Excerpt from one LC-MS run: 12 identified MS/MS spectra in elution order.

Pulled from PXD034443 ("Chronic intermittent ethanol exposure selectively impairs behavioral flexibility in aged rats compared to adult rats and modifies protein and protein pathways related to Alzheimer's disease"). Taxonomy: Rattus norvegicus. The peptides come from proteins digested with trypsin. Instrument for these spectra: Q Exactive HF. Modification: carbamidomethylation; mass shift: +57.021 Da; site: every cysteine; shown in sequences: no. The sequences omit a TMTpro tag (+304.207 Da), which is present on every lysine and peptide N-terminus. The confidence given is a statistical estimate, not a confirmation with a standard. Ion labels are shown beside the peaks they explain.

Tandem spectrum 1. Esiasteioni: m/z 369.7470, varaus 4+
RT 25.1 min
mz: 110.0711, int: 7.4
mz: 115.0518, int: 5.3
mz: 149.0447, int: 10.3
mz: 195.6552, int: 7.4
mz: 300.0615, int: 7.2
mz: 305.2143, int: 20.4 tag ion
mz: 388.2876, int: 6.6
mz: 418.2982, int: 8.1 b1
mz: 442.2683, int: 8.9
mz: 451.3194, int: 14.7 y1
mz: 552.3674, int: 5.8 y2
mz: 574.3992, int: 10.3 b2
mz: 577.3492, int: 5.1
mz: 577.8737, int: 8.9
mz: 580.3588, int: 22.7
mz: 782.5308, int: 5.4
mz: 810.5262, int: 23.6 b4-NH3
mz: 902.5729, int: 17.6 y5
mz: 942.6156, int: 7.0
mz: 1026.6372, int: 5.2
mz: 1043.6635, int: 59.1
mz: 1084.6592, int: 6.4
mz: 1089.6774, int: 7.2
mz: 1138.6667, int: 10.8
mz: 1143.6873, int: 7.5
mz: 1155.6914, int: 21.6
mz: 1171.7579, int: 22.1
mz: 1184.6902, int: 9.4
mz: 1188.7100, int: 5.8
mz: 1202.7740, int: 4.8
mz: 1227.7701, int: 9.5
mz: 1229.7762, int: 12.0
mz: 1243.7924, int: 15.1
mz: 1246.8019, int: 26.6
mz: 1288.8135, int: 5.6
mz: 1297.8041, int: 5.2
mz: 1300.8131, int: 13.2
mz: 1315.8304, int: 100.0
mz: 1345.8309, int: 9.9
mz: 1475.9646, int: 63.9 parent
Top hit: IRPRPTK (0.90)
Explained intensity: 26% | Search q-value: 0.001

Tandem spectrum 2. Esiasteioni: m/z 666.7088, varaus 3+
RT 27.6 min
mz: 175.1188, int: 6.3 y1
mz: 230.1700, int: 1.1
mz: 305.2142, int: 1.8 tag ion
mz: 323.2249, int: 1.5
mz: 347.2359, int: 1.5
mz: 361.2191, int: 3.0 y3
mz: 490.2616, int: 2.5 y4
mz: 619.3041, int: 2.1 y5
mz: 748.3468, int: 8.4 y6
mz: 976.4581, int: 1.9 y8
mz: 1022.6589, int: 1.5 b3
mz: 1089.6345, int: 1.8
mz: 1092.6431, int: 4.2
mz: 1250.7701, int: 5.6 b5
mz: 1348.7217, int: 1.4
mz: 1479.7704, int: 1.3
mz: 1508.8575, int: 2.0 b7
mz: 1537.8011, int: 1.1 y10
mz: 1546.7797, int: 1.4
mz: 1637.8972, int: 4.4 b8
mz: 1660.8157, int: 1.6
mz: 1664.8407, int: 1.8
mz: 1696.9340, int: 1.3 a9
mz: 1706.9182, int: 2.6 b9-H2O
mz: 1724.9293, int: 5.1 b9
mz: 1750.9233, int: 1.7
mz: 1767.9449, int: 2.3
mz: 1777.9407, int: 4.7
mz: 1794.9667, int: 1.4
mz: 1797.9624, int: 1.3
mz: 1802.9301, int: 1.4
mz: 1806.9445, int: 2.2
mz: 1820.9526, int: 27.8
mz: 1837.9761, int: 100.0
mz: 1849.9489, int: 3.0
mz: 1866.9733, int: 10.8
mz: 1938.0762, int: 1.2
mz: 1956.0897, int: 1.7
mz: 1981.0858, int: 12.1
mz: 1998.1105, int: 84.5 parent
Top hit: RKELDEEESVR (0.99)
Explained intensity: 42% | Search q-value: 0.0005

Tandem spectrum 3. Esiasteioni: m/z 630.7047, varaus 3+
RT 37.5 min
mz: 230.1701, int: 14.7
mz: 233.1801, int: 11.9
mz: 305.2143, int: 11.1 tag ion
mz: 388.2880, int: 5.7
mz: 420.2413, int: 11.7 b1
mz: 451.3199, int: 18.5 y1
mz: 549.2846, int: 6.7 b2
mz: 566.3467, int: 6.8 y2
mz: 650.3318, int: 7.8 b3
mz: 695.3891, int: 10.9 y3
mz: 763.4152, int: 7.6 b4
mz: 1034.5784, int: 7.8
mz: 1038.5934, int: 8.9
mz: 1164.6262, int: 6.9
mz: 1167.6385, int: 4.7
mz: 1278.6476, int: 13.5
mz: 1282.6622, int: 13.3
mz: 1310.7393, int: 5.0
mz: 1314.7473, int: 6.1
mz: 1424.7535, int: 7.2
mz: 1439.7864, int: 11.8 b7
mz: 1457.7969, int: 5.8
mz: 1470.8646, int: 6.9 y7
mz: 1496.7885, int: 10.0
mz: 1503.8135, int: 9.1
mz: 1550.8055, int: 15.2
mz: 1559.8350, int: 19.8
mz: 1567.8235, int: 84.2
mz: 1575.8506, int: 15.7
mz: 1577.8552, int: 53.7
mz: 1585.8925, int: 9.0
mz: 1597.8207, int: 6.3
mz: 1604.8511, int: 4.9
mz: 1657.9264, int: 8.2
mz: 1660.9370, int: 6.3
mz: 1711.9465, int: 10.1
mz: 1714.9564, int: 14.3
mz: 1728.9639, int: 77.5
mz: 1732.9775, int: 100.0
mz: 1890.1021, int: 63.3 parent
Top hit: DETLKEDK (0.90)
Explained intensity: 23% | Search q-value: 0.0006

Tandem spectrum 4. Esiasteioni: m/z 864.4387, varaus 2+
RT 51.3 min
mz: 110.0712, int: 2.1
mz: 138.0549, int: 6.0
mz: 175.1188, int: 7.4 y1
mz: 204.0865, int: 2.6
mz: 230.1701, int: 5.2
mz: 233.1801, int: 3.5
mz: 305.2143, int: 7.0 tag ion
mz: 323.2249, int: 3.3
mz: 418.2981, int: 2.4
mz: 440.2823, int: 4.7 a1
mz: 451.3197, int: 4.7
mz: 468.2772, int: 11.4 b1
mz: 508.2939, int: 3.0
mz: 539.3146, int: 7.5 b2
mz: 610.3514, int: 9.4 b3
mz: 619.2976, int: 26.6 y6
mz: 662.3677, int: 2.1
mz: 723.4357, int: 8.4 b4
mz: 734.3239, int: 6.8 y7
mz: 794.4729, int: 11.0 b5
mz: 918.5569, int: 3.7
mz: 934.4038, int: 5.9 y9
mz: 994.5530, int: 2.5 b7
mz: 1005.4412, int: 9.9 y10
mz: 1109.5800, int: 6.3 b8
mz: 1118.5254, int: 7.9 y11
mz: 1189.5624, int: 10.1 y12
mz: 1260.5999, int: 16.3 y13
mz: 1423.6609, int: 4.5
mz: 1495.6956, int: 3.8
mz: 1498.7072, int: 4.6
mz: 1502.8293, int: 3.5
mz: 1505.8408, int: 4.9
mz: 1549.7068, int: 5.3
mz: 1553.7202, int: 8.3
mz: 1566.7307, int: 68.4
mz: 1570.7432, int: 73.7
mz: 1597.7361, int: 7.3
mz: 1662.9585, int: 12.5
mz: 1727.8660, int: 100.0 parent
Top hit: YAALAAEDCAAAAR (0.99)
Explained intensity: 52% | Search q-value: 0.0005

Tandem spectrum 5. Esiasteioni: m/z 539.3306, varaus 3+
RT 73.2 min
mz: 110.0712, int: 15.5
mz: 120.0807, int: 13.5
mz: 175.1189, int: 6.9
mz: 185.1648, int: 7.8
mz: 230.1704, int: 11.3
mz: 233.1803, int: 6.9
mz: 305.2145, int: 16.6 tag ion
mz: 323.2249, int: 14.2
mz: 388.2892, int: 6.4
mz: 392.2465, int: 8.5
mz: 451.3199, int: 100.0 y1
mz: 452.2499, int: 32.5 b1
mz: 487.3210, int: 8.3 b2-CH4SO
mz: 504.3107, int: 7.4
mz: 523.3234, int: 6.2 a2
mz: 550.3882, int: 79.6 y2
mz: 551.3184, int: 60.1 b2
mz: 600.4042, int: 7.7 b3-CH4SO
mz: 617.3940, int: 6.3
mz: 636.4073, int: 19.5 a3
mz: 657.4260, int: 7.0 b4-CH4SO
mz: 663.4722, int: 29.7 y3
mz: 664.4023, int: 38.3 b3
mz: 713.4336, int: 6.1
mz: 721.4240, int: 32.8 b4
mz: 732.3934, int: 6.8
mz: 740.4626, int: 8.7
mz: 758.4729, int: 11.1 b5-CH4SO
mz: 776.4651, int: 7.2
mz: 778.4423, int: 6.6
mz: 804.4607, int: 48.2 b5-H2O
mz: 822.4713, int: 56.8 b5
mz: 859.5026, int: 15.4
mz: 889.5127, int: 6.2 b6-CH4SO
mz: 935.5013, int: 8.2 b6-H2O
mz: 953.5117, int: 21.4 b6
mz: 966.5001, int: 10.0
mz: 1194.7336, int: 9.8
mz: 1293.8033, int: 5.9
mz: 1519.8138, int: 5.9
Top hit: M[Oxidation]VIGTMLVK (0.99)
Explained intensity: 76% | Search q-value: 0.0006

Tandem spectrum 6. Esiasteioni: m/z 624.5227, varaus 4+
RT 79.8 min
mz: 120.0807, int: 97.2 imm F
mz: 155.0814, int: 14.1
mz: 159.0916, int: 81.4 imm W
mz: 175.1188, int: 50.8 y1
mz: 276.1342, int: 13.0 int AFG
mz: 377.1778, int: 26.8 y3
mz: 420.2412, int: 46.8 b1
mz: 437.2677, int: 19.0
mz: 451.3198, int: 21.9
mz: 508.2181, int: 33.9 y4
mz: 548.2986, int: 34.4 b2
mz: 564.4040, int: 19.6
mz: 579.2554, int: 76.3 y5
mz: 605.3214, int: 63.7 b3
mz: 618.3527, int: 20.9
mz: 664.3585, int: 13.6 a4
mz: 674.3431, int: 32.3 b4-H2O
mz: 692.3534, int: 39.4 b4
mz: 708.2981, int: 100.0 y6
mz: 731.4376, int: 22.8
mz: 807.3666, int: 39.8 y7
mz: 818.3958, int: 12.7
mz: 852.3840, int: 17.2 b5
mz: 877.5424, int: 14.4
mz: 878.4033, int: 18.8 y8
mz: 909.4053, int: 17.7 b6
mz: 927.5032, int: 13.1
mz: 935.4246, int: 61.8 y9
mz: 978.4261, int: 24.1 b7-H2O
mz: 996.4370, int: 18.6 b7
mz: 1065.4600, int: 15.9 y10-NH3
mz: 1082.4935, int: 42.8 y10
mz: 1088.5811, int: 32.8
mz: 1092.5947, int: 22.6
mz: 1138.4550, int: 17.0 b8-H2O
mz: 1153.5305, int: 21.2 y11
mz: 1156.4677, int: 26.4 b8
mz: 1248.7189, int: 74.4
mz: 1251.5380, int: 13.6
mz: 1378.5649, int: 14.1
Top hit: DQGSCGSCWAFGAVEAMSDR (0.99)
Explained intensity: 77% | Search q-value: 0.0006

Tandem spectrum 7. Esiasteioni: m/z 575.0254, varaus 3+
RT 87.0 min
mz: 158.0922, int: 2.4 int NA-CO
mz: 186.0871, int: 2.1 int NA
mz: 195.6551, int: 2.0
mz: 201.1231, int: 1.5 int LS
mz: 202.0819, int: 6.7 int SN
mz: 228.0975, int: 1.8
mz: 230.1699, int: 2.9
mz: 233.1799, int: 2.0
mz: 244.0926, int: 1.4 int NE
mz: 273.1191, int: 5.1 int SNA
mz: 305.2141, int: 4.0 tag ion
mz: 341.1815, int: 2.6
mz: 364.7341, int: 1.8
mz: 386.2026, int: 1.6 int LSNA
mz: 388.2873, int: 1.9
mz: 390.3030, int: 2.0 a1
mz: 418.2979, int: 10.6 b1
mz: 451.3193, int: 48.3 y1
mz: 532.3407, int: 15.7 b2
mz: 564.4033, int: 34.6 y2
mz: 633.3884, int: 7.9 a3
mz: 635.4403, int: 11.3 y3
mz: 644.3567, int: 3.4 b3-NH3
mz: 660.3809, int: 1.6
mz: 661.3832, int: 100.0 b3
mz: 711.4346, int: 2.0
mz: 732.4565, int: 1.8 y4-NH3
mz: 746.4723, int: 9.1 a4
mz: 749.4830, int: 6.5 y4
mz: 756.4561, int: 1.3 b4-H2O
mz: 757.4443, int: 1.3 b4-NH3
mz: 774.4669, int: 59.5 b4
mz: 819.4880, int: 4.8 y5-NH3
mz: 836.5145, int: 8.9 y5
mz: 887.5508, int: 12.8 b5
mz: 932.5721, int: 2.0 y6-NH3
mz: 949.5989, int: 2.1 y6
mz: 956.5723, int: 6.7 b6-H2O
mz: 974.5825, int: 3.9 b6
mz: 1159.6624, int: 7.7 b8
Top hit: INEILSNALK (0.99)
Explained intensity: 95% | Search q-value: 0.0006

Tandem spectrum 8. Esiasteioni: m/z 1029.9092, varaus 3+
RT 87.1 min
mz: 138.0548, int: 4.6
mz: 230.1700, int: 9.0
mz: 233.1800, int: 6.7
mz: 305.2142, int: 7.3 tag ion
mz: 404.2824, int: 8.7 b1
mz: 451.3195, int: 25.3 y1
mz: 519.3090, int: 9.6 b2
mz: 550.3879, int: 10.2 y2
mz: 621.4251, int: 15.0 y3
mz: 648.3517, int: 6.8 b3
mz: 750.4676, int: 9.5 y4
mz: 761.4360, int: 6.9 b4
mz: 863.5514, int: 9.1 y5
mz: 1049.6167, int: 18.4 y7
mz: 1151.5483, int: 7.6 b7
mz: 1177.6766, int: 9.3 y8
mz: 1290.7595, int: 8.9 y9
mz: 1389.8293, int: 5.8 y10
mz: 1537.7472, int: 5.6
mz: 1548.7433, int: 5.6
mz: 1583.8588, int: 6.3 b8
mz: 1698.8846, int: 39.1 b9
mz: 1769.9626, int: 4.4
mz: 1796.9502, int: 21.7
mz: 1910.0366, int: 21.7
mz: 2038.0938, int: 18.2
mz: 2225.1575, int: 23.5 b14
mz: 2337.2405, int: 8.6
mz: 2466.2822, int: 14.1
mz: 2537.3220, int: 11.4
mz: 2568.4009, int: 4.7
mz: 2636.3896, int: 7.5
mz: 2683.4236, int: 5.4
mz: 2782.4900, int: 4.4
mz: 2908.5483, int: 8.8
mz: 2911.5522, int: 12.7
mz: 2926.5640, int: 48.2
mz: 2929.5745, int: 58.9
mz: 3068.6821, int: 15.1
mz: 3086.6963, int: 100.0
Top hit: VDELTCEKDVLQGELEAVK (0.99)
Explained intensity: 36% | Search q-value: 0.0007

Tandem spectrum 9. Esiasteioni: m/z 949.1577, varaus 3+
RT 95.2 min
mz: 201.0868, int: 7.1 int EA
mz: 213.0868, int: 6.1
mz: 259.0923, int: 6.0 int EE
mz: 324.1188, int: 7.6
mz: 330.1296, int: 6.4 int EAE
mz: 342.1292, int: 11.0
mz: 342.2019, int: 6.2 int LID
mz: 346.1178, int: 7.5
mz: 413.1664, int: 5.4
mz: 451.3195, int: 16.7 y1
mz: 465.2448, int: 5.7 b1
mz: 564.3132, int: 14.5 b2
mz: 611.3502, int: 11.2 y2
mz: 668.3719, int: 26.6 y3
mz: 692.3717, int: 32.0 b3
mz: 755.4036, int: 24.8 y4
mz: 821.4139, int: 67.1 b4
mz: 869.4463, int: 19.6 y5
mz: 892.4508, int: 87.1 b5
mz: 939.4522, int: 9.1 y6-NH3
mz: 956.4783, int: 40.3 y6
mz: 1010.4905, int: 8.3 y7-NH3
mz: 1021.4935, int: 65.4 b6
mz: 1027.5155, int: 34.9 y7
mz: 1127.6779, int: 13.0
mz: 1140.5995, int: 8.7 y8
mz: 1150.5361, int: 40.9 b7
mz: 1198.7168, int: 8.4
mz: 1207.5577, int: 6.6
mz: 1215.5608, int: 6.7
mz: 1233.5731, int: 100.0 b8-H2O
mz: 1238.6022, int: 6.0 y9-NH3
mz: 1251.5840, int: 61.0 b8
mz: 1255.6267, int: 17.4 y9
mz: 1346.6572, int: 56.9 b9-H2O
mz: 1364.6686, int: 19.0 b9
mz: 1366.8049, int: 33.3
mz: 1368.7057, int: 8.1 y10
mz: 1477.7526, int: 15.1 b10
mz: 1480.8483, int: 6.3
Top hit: CVQEAEETLLIDIASNSGCK (0.99)
Explained intensity: 88% | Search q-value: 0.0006

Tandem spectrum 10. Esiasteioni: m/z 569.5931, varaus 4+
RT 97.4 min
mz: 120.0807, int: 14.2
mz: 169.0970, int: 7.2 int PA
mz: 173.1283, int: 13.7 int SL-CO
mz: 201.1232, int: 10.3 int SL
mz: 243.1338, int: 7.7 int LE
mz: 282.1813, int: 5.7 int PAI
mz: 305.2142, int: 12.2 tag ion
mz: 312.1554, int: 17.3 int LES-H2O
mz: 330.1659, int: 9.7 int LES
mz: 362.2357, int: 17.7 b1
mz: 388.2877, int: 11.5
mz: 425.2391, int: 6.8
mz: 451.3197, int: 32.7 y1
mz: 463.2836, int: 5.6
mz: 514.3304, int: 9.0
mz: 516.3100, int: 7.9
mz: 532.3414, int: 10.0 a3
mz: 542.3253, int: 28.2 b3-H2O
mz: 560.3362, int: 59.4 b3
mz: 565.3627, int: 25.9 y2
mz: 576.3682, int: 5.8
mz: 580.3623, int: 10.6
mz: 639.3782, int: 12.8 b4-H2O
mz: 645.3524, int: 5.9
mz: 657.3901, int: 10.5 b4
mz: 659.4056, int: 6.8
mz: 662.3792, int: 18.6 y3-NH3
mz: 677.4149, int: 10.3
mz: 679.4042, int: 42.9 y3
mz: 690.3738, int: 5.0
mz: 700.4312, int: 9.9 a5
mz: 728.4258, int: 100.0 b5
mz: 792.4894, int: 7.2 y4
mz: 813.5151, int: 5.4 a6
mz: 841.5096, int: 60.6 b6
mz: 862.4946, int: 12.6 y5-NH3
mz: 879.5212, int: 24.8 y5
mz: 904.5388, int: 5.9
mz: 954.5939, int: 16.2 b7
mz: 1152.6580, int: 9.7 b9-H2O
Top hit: GPTPAILESLISINNK (0.99)
Explained intensity: 85% | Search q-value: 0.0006

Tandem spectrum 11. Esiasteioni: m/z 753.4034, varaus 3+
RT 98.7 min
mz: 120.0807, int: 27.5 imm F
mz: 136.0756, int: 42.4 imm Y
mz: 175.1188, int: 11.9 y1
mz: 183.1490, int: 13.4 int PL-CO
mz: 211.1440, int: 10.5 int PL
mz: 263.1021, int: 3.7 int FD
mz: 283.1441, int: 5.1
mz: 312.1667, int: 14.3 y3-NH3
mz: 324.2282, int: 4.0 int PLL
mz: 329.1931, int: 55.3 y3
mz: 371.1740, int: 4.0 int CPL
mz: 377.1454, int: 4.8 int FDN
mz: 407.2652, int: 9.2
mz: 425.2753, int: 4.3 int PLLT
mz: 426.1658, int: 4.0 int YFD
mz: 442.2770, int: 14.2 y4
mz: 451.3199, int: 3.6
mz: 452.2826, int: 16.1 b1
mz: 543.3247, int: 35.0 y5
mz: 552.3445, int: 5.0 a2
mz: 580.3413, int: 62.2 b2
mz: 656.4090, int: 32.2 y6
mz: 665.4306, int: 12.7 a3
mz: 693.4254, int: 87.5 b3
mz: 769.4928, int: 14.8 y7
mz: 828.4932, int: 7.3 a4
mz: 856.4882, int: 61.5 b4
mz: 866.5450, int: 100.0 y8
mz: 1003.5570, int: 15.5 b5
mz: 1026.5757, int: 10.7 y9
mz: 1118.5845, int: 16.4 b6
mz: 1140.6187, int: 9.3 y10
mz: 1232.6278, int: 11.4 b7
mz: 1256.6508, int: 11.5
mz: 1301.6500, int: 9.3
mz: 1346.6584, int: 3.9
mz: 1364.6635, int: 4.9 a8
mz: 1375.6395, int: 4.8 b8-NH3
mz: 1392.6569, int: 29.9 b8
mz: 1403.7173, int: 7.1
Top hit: FQIYFDNCPLLTIPGR (0.99)
Explained intensity: 94% | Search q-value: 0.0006

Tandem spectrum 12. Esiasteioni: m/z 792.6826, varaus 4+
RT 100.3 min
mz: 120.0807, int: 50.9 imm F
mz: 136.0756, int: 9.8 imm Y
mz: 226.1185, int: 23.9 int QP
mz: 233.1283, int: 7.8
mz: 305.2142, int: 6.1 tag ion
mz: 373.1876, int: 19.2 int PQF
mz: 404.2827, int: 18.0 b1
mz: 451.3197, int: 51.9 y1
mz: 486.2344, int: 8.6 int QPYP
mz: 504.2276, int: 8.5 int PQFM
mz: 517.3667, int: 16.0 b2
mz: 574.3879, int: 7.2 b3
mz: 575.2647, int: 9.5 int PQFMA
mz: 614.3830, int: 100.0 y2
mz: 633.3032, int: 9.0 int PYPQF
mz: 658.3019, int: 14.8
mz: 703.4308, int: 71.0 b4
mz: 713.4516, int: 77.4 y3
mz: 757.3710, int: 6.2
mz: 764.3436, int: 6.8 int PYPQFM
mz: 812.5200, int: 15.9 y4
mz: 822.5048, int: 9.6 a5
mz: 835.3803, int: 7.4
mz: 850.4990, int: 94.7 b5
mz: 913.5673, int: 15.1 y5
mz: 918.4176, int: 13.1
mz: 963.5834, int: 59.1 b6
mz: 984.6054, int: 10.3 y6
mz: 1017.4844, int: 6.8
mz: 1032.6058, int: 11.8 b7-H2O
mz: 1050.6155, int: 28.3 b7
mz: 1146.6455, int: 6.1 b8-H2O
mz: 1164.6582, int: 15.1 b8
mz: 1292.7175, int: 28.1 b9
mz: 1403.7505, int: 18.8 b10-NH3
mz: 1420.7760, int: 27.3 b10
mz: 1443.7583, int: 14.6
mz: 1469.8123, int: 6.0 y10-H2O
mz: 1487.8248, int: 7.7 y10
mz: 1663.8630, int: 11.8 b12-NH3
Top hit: VIGEFLSNQQPYPQFMATVVYK (0.99)
Explained intensity: 92% | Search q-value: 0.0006